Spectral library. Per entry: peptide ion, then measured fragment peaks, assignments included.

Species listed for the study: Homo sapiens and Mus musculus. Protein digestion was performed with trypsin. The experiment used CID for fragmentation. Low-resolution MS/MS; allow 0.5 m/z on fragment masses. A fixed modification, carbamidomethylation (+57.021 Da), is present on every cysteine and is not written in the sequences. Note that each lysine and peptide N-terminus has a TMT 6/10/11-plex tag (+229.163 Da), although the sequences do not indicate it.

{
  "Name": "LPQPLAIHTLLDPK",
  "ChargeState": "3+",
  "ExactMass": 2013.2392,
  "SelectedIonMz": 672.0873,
  "ions": [[333.4,4],[343.3,8,"b1"],[376.0,5],[389.9,3],[425.3,6],[472.3,4],[473.3,99,"y2"],[474.2,8,"y2 M+1"],[517.5,4],[518.4,10],[526.7,13,"y7^2+"],[536.2,3],[539.4,3],[550.4,30,"b8^2+"],[558.3,4],[568.3,11,"b3"],[578.9,15],[580.4,4],[587.3,3],[588.3,20,"y3"],[591.9,15,"b9-18^2+"],[592.6,6],[600.9,33,"b9^2+"],[611.0,3],[614.2,5],[620.5,5],[622.7,4],[635.5,3],[641.2,3],[647.7,3],[648.4,35,"b4-17 or b10-18^2+"],[649.1,9],[651.8,5],[654.2,3],[657.3,19,"b10^2+"],[658.5,10],[660.6,4],[661.3,5],[666.3,16],[700.2,5],[701.5,20,"y4"],[703.6,5],[704.8,4],[713.8,20,"b11^2+"],[714.7,9],[721.4,3],[724.2,4],[762.6,20,"b12-18^2+"],[763.4,4],[771.5,100,"b12^2+"],[772.6,3],[810.2,4],[814.4,13,"y5"],[819.2,4],[827.4,11],[831.0,4],[836.6,5,"y13^2+"],[844.2,5],[849.6,7,"b6"],[850.5,4,"b6 M+1"],[915.5,9,"y6"],[929.0,3],[934.6,3],[962.6,23,"b7"]]
}
Certainty: 99%

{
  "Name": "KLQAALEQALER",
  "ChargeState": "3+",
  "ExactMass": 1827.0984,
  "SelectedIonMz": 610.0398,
  "ions": [[186.1,3],[208.0,4],[242.7,3],[247.1,4],[287.5,7],[294.2,13,"b1^2+"],[294.9,3],[350.8,10,"b2^2+"],[382.0,3],[401.3,11],[402.0,5],[404.9,5],[407.1,4],[415.1,40,"b3^2+"],[420.4,4],[435.4,5],[436.2,8],[450.2,9,"b4^2+"],[450.9,13],[471.7,14],[485.7,19,"b5^2+"],[486.5,14],[489.3,4],[523.3,3],[528.3,9],[542.8,24,"b6^2+"],[549.2,4],[556.2,5],[562.1,6],[566.6,7],[574.3,4],[586.9,5],[592.9,4],[594.6,14],[595.8,100],[597.9,10,"b7-18^2+"],[604.5,22],[605.2,3],[616.1,3],[659.2,4],[671.0,57,"b8^2+"],[672.9,3],[701.9,3],[706.6,13,"b9^2+"],[707.5,11],[727.4,6],[745.3,12,"y6"],[754.4,3],[763.2,6,"b10^2+"],[785.4,3],[799.7,3],[800.6,13,"a3"],[801.3,4],[805.4,5],[815.2,3],[827.1,6],[827.9,14,"b11^2+"],[836.1,29],[837.0,47],[838.0,10],[859.1,8],[929.8,5],[969.6,3],[1000.6,9,"y9"]]
}
Certainty: 99%